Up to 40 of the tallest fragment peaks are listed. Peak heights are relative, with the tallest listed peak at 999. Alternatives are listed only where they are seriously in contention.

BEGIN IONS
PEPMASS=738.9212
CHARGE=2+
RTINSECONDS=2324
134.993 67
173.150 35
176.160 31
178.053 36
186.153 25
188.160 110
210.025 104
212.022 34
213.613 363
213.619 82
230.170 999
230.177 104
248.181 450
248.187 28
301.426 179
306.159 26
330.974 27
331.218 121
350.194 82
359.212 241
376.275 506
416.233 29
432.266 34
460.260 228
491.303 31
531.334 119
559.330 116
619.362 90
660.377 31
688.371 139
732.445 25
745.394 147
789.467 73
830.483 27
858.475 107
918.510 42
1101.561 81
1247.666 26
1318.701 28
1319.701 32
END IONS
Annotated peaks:
mz,ion
230.170,whole tag
376.275,y1+
359.212,b1+
460.260,b2+
745.394,b5+
688.371,b4+
331.218,a1+
531.334,a3+
559.330,b3+
858.475,b6+
619.362,y3+
1101.561,b8+
789.467,y5+
918.510,y6+
432.266,a2+
660.377,a4+
491.303,y2+
830.483,a6+
732.445,y4+
Leading candidate: [TMT6plex]-ETVEGLQDK[TMT6plex] (near certain)
Mods: a TMT 6/10/11-plex tag on the N-terminus and a TMT 6/10/11-plex tag on K9 | Monoisotopic mass: 1475.8237 Da | Precursor error: +2.8 ppm | Intensity explained: 62% | Backbone bonds with an ion: 8 of 8 | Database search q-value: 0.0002 | Precursor neutral mass: 1475.828 Da | Stretches of unproven order: none

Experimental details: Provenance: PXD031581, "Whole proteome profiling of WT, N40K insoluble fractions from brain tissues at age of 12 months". The sample derives from Mus musculus. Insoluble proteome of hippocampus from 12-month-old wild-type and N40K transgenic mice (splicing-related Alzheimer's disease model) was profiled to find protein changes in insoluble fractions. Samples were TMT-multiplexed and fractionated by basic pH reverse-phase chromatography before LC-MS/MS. Recorded for this sample: run type: fraction series; material: hippocampus; time: 12 months of age; extract: RIPA-insoluble fraction (8 M urea, 2% SDS); tmt mix: wild type and N40K transgenic; fraction: 25. The proteins were cleaved with trypsin. Peptides were fragmented with HCD and the spectra were recorded on Q Exactive HF.